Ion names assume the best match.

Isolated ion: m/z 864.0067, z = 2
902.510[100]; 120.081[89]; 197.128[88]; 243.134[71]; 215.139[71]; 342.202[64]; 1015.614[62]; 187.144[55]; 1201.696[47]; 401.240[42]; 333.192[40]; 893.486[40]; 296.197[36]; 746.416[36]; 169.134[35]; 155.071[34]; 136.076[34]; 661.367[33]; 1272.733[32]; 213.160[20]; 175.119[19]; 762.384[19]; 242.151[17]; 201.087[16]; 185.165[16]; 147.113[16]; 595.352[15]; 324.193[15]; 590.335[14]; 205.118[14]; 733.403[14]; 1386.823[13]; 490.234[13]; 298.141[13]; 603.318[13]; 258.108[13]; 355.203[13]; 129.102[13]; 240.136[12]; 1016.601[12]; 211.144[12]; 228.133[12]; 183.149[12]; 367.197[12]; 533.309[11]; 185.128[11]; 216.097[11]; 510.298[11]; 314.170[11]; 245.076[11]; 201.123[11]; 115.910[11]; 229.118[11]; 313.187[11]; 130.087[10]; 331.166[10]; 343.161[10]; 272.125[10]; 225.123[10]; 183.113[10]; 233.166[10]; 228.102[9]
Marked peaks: y(1) 147.113, y(2) 333.192, y(4) 533.309, y(5) 590.335, y(6) 661.367, y(9) 902.510, y(12) 1201.696, y(13) 1272.733, b(2) 243.134, b(3) 342.202, y(1)-H2O 129.102, y(1)-NH3 130.087, b(2)-H2O 225.123, b(3)-H2O 324.193, b(6)-H2O 595.352, a(2) 215.139, internal-AGS 216.097, internal-GLA 242.151, internal-GLAA 313.187
Top candidate: EIVIASVLGLAAGSLWK (99%)
Mods: none
Formula: C81H135N19O22
Calculated mass: 1726.0029 Da
Explained intensity: 39%
Cleavages seen: 10 of 16
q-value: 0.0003
Source protein: Cytochrome c oxidase subunit 5C (LOC101267055, A0A3Q7EHH2)
Location: 19-35
Organism: Solanum lycopersicum
Measured neutral mass: 1725.999 Da
Residues the ladder does not order: E1-I2, S6-L8, G9-A11, S14-L15

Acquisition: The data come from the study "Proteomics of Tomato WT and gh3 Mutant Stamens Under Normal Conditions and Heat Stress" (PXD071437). Source species: Solanum lycopersicum. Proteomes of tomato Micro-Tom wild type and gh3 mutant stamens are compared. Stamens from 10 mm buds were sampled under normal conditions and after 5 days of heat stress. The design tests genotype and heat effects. Conditions of this sample: strain: Micro-Tom; material: stamens from 10 mm floral buds. Digestion protease: trypsin. Spectrometer: Q Exactive.